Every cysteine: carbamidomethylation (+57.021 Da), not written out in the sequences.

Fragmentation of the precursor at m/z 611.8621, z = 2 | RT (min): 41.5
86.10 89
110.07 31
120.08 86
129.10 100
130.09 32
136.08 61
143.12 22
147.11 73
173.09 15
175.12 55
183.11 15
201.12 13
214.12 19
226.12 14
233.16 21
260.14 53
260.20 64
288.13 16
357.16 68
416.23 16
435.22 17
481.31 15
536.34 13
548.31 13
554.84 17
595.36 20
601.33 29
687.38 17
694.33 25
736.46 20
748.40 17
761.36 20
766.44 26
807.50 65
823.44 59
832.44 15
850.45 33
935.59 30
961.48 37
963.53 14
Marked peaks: 147.11 -> y1 +K, 260.20 -> y2 +L, 536.34 -> y4 +YI, 736.46 -> y6 +TV, 807.50 -> y7 +A, 935.59 -> y8 +K, 288.13 -> b2 +[Delta:H(2)C(2)]-NF, 416.23 -> b3 +K, 687.38 -> b6 +ATV, 850.45 -> b7 +Y, 963.53 -> b8 +I, 129.10 -> y1-H2O, 130.09 -> y1-NH3, 832.44 -> b7-H2O, 260.14 -> a2, 173.09 -> internal-AT, 183.11 -> internal-TV-H2O, 201.12 -> internal-TV, 435.22 -> internal-ATVY, 86.10 -> L/I immonium, 120.08 -> F immonium, 136.08 -> Y immonium
Interpretation: [Delta:H(2)C(2)]-NFKATVYILK (75%)

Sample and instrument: Biological source: Prevotella intermedia ATCC 25611 = DSM 20706. The peptides come from proteins digested with trypsin. Analysis was carried out on Orbitrap Fusion Lumos.